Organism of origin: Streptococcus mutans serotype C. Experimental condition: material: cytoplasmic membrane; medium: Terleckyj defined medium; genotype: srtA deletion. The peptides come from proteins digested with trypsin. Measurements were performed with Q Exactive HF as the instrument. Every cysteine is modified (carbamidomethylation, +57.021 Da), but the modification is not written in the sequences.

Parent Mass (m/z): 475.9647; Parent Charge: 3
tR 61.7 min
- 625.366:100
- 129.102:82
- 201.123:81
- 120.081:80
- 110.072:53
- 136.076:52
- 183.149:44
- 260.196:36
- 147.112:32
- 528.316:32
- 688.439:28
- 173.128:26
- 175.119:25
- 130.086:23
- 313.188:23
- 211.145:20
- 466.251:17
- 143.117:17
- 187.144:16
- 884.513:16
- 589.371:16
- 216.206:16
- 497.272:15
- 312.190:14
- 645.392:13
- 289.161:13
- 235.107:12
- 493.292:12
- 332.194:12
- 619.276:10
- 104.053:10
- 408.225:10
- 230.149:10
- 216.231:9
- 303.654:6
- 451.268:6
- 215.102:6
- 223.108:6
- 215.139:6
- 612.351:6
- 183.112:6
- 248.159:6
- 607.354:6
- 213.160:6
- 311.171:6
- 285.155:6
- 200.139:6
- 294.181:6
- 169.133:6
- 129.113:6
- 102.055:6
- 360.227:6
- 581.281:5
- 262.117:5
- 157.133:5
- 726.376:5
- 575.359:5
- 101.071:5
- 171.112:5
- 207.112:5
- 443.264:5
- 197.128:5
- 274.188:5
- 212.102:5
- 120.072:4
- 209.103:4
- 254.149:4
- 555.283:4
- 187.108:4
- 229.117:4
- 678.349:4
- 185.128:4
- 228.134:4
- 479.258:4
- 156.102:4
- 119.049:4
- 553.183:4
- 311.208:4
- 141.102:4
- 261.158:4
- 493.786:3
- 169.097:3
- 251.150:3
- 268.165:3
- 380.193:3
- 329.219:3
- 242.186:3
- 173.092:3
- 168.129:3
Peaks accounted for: {"147.112": "y1", "332.194": "y3", "528.316": "y5", "625.366": "y6", "313.188": "y6 2+", "230.149": "b2", "329.219": "b3", "589.371": "b5", "688.439": "b6", "129.102": "y1-H2O", "130.086": "y1-NH3", "200.139": "y2-H2O", "201.123": "y2-NH3", "311.208": "b3-H2O", "312.190": "b3-NH3", "285.155": "int(VNA)", "294.181": "int(PPV)", "311.171": "int(PVN)", "360.227": "int(VIF)", "408.225": "int(PPVN)", "479.258": "int(PPVNA)", "120.081": "immonium F"}
Peptide matches:
* TKVIFVIPPVNAK | confident
Mods: none
Calculated mass: 1424.8755 Da
Mass error: -2.3 ppm
Matched intensity: 47%
Backbone bonds with an ion: 8 of 12
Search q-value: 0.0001
Precursor neutral mass: 1424.872 Da